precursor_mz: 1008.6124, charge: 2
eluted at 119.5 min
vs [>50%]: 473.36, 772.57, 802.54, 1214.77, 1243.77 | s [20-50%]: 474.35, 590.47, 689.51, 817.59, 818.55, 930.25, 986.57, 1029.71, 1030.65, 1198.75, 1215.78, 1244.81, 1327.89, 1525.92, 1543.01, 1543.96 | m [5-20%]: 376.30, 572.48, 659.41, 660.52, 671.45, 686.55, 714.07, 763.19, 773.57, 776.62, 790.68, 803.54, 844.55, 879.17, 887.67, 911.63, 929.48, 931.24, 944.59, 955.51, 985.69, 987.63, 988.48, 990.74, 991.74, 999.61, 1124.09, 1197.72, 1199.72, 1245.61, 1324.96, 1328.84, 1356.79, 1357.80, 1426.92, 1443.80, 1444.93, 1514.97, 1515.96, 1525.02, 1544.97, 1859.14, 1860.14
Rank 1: (tmt)-VK(tmt)MPDVDISVPK(tmt) isolated at M+1
Chance of being right: 90%
Not ruled out: (tmt)-TTASVLPNQVSVITK(tmt) 5%
Elemental formula: C83[13C]12H162N17[15N]3O24S
Calculated mass: 2014.2105 Da
Share of listed intensity explained: 56%
Observed mass: 2015.210 Da (M+1 peak)
Assignments (top candidate): y1+ at 376.30, y2+ at 473.36, y2+ iso1 at 474.35, y3+ at 572.48, y4+ at 659.41, b2+ at 686.55, b10-H2O++ at 763.19, y5+ at 772.57, y5+ iso1 at 773.57, b3+ at 817.59, y6+ at 887.67, y7+ at 986.57, y7+ iso1 at 987.63, b5+ at 1029.71, b5+ iso1 at 1030.65, y9+ at 1198.75, y9+ iso1 at 1199.72, b7+ at 1243.77, b7+ iso1 at 1244.81, b8+ at 1356.79, b8+ iso1 at 1357.80, b9-NH3+ at 1426.92, b9+ at 1443.80, a10+ at 1514.97, b10-H2O+ at 1525.02, b10-NH3+ at 1525.92, b10+ at 1543.01, b10+ iso1 at 1543.96

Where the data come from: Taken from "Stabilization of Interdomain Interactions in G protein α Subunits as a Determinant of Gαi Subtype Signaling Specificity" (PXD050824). The sample was obtained from Homo sapiens. The peptides result from digestion with trypsin. Recorded with CID fragmentation (instrument: Orbitrap Fusion). Fragment masses are of low resolution, good to about 0.5 m/z.